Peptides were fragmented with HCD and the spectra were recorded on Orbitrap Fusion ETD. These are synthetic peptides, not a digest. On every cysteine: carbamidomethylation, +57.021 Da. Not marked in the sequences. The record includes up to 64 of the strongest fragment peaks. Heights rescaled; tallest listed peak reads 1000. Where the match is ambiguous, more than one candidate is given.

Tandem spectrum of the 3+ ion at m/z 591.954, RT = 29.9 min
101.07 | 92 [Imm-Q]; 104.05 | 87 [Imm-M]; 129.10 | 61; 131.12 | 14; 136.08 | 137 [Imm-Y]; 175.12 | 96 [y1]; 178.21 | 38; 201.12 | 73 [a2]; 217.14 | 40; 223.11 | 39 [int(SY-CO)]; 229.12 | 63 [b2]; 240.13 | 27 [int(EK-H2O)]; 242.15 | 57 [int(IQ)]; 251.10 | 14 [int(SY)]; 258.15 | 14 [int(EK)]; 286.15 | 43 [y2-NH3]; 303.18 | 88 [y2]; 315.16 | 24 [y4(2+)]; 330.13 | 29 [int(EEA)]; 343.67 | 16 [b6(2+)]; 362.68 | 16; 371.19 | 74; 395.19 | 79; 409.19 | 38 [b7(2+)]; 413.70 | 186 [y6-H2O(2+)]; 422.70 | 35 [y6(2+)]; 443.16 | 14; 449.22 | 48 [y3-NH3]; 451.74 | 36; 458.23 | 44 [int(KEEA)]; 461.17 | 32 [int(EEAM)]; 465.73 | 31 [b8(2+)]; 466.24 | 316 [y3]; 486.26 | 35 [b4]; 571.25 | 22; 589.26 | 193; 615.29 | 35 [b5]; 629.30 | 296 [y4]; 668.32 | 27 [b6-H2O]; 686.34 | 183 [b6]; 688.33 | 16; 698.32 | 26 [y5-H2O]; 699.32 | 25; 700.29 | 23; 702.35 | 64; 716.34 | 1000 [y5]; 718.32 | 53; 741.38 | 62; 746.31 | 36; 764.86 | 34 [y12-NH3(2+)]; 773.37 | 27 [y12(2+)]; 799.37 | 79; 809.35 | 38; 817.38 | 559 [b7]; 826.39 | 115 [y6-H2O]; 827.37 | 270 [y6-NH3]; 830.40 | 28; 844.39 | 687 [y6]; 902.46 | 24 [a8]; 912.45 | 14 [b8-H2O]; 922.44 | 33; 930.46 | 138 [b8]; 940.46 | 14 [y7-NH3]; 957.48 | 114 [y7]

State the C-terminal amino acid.
Arginine (R).

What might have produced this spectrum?
VEKEEAMIQSYYQR
Reliability: 99%

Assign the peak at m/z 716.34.
m/z 716.34 is labelled y5, which refers to the last 5 residues (SYYQR), charge 1+.

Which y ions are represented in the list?
y1, y2, y3, y4, y5, y6, y7 and y12.

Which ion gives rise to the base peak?
The m/z 716.34 peak is y5, meaning the last 5 residues (SYYQR), charge 1+.

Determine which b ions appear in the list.
b2, b4, b5, b6, b7 and b8.